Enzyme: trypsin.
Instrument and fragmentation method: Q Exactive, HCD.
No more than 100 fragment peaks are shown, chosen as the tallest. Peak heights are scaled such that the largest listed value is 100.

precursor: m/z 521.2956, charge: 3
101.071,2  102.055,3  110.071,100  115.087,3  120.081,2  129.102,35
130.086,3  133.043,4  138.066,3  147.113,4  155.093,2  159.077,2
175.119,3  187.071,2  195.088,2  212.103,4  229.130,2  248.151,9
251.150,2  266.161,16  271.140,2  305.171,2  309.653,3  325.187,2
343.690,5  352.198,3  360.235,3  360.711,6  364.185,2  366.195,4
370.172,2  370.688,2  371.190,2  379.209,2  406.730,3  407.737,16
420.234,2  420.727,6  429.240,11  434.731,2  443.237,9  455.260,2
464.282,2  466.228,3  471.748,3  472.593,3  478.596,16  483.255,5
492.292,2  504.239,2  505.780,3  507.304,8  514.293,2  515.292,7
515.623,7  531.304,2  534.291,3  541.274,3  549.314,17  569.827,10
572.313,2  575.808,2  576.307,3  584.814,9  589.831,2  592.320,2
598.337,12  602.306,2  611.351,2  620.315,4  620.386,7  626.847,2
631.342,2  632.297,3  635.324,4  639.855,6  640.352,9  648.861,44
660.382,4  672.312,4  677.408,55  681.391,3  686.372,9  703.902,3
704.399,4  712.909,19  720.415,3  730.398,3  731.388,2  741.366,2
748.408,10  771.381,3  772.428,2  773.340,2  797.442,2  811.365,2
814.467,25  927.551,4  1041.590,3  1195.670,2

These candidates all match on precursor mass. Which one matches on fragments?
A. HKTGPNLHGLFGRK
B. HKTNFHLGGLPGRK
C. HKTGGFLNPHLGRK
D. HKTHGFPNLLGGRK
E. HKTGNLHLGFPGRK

It is A, HKTGPNLHGLFGRK.

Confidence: 99%
Peak assignments:
110.071 → immonium H
120.081 → immonium F
129.102 → y1-18
130.086 → y1-17
147.113 → y1
159.077 → internal TG
195.088 → internal HG
212.103 → internal PN
248.151 → b2-18
251.150 → internal LH
266.161 → b2
309.653 → b6-17(2+)
325.187 → internal PNL
360.235 → y3
366.195 → b7-17(2+)
370.172 → internal TGPN
407.737 → y7(2+)
443.237 → b8(2+)
464.282 → y8(2+)
471.748 → b9(2+)
507.304 → y4
515.292 → prec-18(3+)
515.623 → prec-17(3+)
569.827 → y10(2+)
598.337 → y11(2+)
620.386 → y5
635.324 → b6
639.855 → y12-18(2+)
640.352 → y12-17(2+)
648.861 → y12(2+)
660.382 → y6-17
677.408 → y6
703.902 → y13-18(2+)
704.399 → y13-17(2+)
712.909 → y13(2+)
720.415 → a7
730.398 → b7-18
731.388 → b7-17
748.408 → b7
797.442 → y7-17
814.467 → y7
927.551 → y8
1041.590 → y9
1195.670 → y11